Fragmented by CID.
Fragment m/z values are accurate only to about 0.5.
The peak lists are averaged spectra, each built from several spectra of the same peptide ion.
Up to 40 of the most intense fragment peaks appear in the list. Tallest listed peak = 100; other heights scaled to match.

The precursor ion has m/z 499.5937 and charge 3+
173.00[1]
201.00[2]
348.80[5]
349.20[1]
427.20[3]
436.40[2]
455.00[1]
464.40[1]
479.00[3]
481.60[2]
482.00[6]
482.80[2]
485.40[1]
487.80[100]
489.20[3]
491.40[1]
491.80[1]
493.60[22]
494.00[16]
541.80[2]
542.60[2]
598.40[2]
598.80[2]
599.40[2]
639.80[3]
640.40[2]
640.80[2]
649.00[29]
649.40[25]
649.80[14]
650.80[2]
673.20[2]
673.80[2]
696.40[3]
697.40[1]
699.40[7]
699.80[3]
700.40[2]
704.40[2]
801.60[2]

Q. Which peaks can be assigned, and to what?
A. [(201.00, "b2"), (348.80, "y6^2"), (436.40, "y4"), (493.60, "precursor-H2O^3"), (541.80, "y9^2"), (598.40, "y10^2"), (649.00, "y11^2"), (696.40, "y6"), (697.40, "y6 isotope"), (699.40, "y12^2")]

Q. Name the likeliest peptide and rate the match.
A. VTTIKEEPYAMSK
Confidence in the match: high

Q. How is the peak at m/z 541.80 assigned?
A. m/z 541.80 is assigned as y9^2, that is, the last 9 residues (KEEPYAMSK), charge 2+.